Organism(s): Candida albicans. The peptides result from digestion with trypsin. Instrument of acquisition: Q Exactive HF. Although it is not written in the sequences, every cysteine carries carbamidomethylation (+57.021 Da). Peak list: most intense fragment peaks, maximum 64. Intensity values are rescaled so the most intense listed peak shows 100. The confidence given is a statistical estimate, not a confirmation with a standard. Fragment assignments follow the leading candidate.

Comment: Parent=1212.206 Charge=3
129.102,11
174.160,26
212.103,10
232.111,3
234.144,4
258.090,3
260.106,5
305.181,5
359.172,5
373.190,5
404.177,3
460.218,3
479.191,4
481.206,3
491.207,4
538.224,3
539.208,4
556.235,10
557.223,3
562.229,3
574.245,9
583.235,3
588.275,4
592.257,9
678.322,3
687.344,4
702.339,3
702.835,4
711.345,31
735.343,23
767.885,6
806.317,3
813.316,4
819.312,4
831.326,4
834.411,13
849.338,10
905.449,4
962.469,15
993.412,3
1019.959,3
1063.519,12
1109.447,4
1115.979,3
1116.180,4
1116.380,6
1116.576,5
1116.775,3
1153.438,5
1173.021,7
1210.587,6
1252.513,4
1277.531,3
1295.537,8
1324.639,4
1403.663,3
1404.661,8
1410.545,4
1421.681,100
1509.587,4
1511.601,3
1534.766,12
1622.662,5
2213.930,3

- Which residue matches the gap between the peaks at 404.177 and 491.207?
  Measured gap 87.030 versus residue mass 87.032: a match to serine (S).

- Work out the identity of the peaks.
  y2+ +SK	234.144
y3+ +A	305.181
y6+ +NCV	678.322
y7+ +G	735.343
y8+ +V	834.411
y9+ +A	905.449
y10+ +G	962.469
y11+ +T	1063.519
y12+ +F	1210.587
y13+ +N	1324.639
y14+ +P	1421.681
y14++	711.345
y15+ +I	1534.766
y15++	767.885
b4+	404.177
b5+ +S	491.207
b6+ +T	592.257
b8+ +PC	849.338
b10+ +PY	1109.447
b11+ +W	1295.537
b13+ +DT	1511.601
b19+	2213.930
y1-H2O+	129.102
y7-H2O++	359.172
y14-H2O+	1403.663
y14-NH3+	1404.661
y14-H2O++	702.339
y14-NH3++	702.835
b6-H2O+	574.245
b8-H2O+	831.326
b11-H2O+	1277.531
internal PN	212.103
internal CV-CO	232.111
internal PC	258.090
internal CV	260.106
internal LCV	373.190
internal PNFT	460.218
internal PYWD	562.229
internal PNFTGA	588.275
internal PCPYWD	819.312

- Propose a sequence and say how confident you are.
  1. QSTSSTPCPYWDTGCLCVIPNFTGAVGNCVASK | very strong

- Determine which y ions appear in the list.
  y2, y3, y6, y7, y8, y9, y10, y11, y12, y13, y14 and y15.

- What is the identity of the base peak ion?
  For m/z 1421.681, the assignment is y14+: the last 14 residues (PNFTGAVGNCVASK), charge 1+.

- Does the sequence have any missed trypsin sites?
  Zero.

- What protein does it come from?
  Secreted hemophore CSA2 (CSA2, Q5A0X8), residues 69 to 101.